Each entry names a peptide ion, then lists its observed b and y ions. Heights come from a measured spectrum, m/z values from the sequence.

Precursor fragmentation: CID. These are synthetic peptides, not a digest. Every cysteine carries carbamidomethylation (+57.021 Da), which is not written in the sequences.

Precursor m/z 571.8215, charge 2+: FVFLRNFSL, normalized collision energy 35
- 219.134 39 y(2)
- 247.144 26 b(2)
- 366.202 2 y(3)
- 394.213 11 b(3)
- 448.753 43 y(7)++
- 462.758 7 b(7)++
- 480.245 6 y(4)
- 498.287 8 y(8)++
- 506.274 42 b(8)++
- 507.297 33 b(4)
- 636.346 22 y(5)
- 663.398 10 b(5)
- 749.430 21 y(6)
- 777.441 7 b(6)
- 896.499 100 y(7)
- 924.509 33 b(7)
- 995.567 2 y(8)
- 1011.541 12 b(8)

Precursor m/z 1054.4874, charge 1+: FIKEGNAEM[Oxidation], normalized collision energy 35
- 366.133 2 y(3)
- 389.255 4 b(3)
- 480.176 2 y(4)
- 518.297 27 b(4)
- 537.197 6 y(5)
- 575.319 8 b(5)
- 666.240 18 y(6)
- 689.362 25 b(6)
- 760.399 39 b(7)
- 794.335 76 y(7)
- 889.441 100 b(8)
- 907.419 6 y(8)

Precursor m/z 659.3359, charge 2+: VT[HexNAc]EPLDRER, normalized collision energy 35
- 304.162 13 y(2)
- 393.217 100 y(6)++
- 457.738 9 y(7)++
- 460.263 100 y(3)
- 507.759 5 b(7)++
- 533.245 2 b(3)
- 572.280 1 b(8)++
- 575.290 4 y(4)
- 609.802 8 y(8)++
- 630.298 3 b(4)
- 743.382 1 b(5)
- 785.426 25 y(6)
- 858.409 4 b(6)
- 914.469 3 y(7)
- 1014.510 2 b(7)
- 1143.553 33 b(8)

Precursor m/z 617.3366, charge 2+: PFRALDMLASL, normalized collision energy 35
- 219.134 25 y(2)
- 245.128 5 b(2)
- 290.171 10 y(3)
- 350.692 3 b(6)++
- 401.230 9 b(3)
- 403.255 7 y(4)
- 416.213 7 b(7)++
- 472.267 26 b(4)
- 495.276 18 y(9)++
- 508.273 60 b(9)++
- 534.296 19 y(5)
- 551.789 100 b(10)++
- 568.810 3 y(10)++
- 585.351 26 b(5)
- 649.323 4 y(6)
- 700.378 27 b(6)
- 762.407 2 y(7)
- 831.418 30 b(7)
- 833.444 4 y(8)
- 944.502 57 b(8)
- 989.545 11 y(9)
- 1015.539 84 b(9)
- 1102.571 5 b(10)

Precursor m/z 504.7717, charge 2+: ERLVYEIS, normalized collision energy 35
- 219.134 7 y(2)
- 286.151 1 b(2)
- 348.177 3 y(3)
- 395.708 12 b(6)++
- 440.250 3 y(7)++
- 452.250 100 b(7)++
- 498.303 9 b(4)
- 511.240 2 y(4)
- 661.367 7 b(5)
- 723.392 2 y(6)
- 790.409 37 b(6)
- 903.493 17 b(7)

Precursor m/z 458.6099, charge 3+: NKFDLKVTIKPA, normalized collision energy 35
- 187.108 13 y(2)
- 214.647 3 y(4)++
- 243.145 10 b(2)
- 314.705 5 y(6)++
- 315.203 7 y(3)
- 373.713 3 b(6)++
- 378.753 5 y(7)++
- 390.214 10 b(3)
- 423.248 11 b(7)++
- 428.287 10 y(4)
- 435.295 100 y(8)++
- 492.808 5 y(9)++
- 505.241 75 b(4)
- 529.334 33 y(5)
- 530.313 11 b(9)++
- 566.342 39 y(10)++
- 594.361 18 b(10)++
- 618.325 13 b(5)
- 628.403 33 y(6)
- 630.390 8 y(11)++
- 746.420 7 b(6)
- 946.536 2 b(8)

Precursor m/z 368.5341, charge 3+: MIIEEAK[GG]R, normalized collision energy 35
- 175.119 5 y(1)
- 209.132 2 y(2)++
- 244.651 6 y(3)++
- 245.132 29 b(2)
- 309.172 2 y(4)++
- 358.216 5 b(3)
- 373.693 3 y(5)++
- 417.257 16 y(2)
- 430.235 100 y(6)++
- 465.242 2 b(7)++
- 486.777 43 y(7)++
- 487.258 15 b(4)
- 488.294 11 y(3)
- 616.301 6 b(5)
- 617.337 21 y(4)
- 746.379 8 y(5)

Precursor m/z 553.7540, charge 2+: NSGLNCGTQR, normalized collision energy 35
- 175.119 8 y(1)
- 202.082 24 b(2)
- 259.104 26 b(3)
- 303.178 11 y(2)
- 368.164 5 y(6)++
- 372.188 18 b(4)
- 404.225 5 y(3)
- 424.706 11 y(7)++
- 453.217 24 y(8)++
- 461.247 39 y(4)
- 486.231 16 b(5)
- 496.733 39 y(9)++
- 621.277 61 y(5)
- 646.261 5 b(6)
- 703.283 5 b(7)
- 735.320 100 y(6)
- 804.331 8 b(8)
- 848.404 24 y(7)
- 905.426 47 y(8)
- 932.389 8 b(9)

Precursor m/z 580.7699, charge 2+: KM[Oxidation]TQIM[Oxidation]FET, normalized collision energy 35
- 249.108 11 y(2)
- 253.126 5 b(4)++
- 276.138 5 b(2)
- 377.185 5 b(3)
- 383.185 5 b(6)++
- 396.177 13 y(3)
- 456.720 16 b(7)++
- 505.244 13 b(4)
- 521.241 100 b(8)++
- 543.212 24 y(4)
- 618.328 33 b(5)
- 656.296 9 y(5)
- 765.363 49 b(6)
- 784.355 4 y(6)
- 885.402 5 y(7)
- 912.432 20 b(7)
- 1041.474 11 b(8)

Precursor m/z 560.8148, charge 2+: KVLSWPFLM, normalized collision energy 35
- 263.142 16 y(2)
- 341.255 16 b(3)
- 410.211 4 y(3)
- 428.287 19 b(4)
- 429.747 13 b(7)++
- 486.289 52 b(8)++
- 507.264 100 y(4)
- 614.366 91 b(5)
- 693.343 18 y(5)
- 711.419 2 b(6)
- 780.375 20 y(6)
- 858.487 30 b(7)
- 893.459 3 y(7)
- 971.571 67 b(8)